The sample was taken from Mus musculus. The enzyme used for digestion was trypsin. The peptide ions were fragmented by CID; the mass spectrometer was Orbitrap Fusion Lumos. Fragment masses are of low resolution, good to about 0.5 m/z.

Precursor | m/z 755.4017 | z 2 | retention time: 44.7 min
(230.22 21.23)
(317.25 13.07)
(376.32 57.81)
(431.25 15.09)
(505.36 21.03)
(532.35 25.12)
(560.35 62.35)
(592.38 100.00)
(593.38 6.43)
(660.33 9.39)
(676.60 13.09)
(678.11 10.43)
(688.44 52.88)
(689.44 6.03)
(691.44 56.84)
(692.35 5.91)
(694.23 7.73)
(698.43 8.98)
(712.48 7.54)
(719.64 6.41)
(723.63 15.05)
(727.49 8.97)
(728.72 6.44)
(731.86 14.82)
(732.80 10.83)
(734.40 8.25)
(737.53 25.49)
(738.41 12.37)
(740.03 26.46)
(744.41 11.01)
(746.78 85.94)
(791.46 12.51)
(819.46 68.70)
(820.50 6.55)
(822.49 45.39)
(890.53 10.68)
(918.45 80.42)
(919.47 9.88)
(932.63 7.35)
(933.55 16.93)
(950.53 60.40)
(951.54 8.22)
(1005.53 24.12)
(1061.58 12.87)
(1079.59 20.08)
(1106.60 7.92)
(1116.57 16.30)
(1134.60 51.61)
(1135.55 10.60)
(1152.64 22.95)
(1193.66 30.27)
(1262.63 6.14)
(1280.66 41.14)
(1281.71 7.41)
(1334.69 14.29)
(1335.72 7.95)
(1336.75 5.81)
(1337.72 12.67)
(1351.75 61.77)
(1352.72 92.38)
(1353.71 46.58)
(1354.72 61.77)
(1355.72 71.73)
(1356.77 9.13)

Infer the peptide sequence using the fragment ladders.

Given a precursor m/z of 755.4017 and a charge of 2+, the neutral mass equals 1508.789 Da.

y series, read from the C-terminus, beginning at water plus a proton (19.018):
y1 376.32: +357.30 = K(+229.16)
y2 505.36: +129.04 = E
y3 592.38: +87.02 = S
y4 691.44: +99.06 = V
y5 822.49: +131.05 = M
y6 950.53: +128.04 = Q
y7 1079.59: +129.06 = E
y8 1193.66: +114.07 = N
Between the last y ion and the whole peptide (MH+): 316.14 = S with the terminal +229.16

Here is the b series, read from the N-terminus and starting from a proton (1.007):
b1 317.25: +316.24 = S with the terminal +229.16
b2 431.25: +114.00 = N
b3 560.35: +129.10 = E
b4 688.44: +128.09 = Q
b5 819.46: +131.02 = M
b6 918.45: +98.99 = V
b7 1005.53: +87.08 = S
b8 1134.60: +129.07 = E
Subtract the last b ion from the whole peptide (MH+, less water): 357.19 = K(+229.16)

(tmt)-SNEQMVSEK(tmt) matches; calculated mass 1508.791 Da.

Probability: 0.99
Ions assigned: 317.25 is b1, 376.32 is y1, 431.25 is b2, 505.36 is y2, 532.35 is a3, 560.35 is b3, 592.38 is y3, 593.38 is y3 M+1, 688.44 is b4, 689.44 is b4 M+1, 691.44 is y4, 692.35 is y4 M+1, 746.78 is precursor-H2O^2, 791.46 is a5, 819.46 is b5, 820.50 is b5 M+1, 822.49 is y5, 890.53 is a6, 918.45 is b6, 919.47 is b6 M+1, 932.63 is y6-H2O, 933.55 is y6-NH3, 950.53 is y6, 951.54 is y6 M+1, 1005.53 is b7, 1061.58 is y7-H2O, 1079.59 is y7, 1106.60 is a8, 1116.57 is b8-H2O, 1134.60 is b8, 1135.55 is b8 M+1, 1193.66 is y8